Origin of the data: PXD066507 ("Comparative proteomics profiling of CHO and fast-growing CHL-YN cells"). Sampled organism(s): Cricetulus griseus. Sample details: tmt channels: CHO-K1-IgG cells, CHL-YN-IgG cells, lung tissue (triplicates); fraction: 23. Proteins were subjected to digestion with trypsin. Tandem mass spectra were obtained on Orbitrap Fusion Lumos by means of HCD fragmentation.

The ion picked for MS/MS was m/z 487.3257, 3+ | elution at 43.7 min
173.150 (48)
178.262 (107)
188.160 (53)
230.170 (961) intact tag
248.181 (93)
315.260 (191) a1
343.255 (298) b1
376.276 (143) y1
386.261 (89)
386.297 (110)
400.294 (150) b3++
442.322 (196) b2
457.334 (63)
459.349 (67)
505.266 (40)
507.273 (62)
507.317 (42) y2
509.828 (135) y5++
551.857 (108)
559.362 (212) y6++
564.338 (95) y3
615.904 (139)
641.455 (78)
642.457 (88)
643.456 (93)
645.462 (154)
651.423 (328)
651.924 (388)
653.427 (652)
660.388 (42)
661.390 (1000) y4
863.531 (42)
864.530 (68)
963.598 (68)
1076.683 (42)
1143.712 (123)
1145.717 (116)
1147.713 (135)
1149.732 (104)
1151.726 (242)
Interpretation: (tmt)-IVK(tmt)PGMK(tmt) (0.99)
Calculated monoisotopic mass: 1458.9565 Da; Precursor mass error: -0.8 ppm; Explained intensity: 48%; Measured neutral mass: 1458.955 Da; Residues the ladder does not order: none